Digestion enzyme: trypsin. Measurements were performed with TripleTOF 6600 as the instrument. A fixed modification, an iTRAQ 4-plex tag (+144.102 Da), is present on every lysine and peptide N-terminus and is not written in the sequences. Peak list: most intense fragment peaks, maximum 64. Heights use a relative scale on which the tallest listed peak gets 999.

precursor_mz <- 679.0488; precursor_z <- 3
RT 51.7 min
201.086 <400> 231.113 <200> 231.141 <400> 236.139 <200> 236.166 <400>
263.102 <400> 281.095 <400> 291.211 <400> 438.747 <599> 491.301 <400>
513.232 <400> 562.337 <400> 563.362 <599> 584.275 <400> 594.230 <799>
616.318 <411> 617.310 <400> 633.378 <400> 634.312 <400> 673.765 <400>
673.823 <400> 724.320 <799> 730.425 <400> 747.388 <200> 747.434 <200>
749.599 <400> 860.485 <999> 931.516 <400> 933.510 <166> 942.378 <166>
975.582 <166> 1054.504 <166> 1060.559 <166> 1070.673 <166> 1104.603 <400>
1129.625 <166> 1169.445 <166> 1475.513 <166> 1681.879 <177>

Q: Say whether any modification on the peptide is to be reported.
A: Negative.

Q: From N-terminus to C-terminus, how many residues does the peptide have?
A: Residues: 18.

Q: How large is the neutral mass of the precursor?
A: 2034.125 Da, calculated as (m/z − 1.00728) × 3.

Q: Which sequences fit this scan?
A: SEVSSLIAELASAAAAEK (prob. 99%)

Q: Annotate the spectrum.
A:
  291.211 y1
  491.301 y3
  562.337 y4
  616.318 b5-H2O
  633.378 y5
  634.312 b5
  747.388 b6
  860.485 b7
  931.516 b8
  975.582 y9
  1060.559 b9
  1104.603 y10

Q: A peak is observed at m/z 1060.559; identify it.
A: The signal at m/z 1060.559 is annotated b9: the first 9 residues (SEVSSLIAE), charge 1+.

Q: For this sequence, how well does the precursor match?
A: A theoretical m/z of 679.0436 puts the error at +7.7 ppm.